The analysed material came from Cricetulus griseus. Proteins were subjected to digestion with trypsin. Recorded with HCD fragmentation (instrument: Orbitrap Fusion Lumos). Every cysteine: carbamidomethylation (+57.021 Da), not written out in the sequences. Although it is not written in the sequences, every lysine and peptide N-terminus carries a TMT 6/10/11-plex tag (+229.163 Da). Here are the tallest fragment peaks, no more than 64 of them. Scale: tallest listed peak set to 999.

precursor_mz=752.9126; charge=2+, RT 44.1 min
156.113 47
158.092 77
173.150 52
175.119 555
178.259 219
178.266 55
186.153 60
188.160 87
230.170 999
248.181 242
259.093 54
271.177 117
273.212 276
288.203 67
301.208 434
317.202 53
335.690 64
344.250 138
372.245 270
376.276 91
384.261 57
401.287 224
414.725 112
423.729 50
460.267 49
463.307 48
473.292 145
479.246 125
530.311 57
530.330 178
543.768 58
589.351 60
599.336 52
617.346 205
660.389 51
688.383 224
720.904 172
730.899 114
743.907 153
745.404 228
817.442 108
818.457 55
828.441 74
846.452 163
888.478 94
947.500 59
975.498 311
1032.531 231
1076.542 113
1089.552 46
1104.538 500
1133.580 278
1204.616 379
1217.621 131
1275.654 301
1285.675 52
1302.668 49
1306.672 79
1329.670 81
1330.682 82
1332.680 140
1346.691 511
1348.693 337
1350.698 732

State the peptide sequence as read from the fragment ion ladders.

Neutral mass 1503.811 Da (precursor m/z 752.9126, 2+).

The y ladder begins at 19.018 (water plus a proton) and is read from the C-terminus:
y1 175.119: +156.101 = R
y2 288.203: +113.084 = L/I
y3 401.287: +113.084 = L/I
y4 530.330: +129.043 = E
y 817.442: +287.112 = a gap, perhaps T + W
y 888.478: +71.036 = A
y 1032.531: +144.053 = a gap, perhaps G + S
y 1133.580: +101.049 = T
y 1204.616: +71.036 = A
From the end of the y ladder to the whole peptide (MH+): 300.20 = A with the terminal +229.16

Take a proton (1.007) as the start and read the b series from the N-terminus:
b1 301.208: +300.201 = A with the terminal +229.16
b2 372.245: +71.037 = A
b3 473.292: +101.047 = T
b4 530.311: +57.019 = G
b5 617.346: +87.035 = S
b6 688.383: +71.037 = A
b7 745.404: +57.021 = G
b8 846.452: +101.048 = T
b9 975.498: +129.046 = E
b10 1104.538: +129.040 = E
b11 1217.621: +113.083 = L/I
Whole peptide (MH+, less water) minus the last b ion: 269.19 = a gap, perhaps L/I + R

AATGSAGTEELLR, calculated mass 1503.810 Da, is the peptide that was matched. The steps do not tell L from I, so the letters chosen there are not shown by the ladders.

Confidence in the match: secure
What each peak is:
- y1-NH3, 158.092
- y1, 175.119
- tag ion, 230.170
- internal EE, 259.093
- y2-NH3, 271.177
- a1, 273.212
- y2, 288.203
- b1, 301.208
- a2, 344.250
- b2, 372.245
- y3-NH3, 384.261
- y3, 401.287
- b3, 473.292
- b4, 530.311
- y4, 530.330
- a5, 589.351
- b5-H2O, 599.336
- b5, 617.346
- a6, 660.389
- b6, 688.383
- prec-H2O++, 743.907
- b7, 745.404
- y7, 817.442
- a8, 818.457
- b8-H2O, 828.441
- b8, 846.452
- y8, 888.478
- a9, 947.500
- b9, 975.498
- y10, 1032.531
- a10, 1076.542
- b10, 1104.538
- y11, 1133.580
- y12, 1204.616
- b11, 1217.621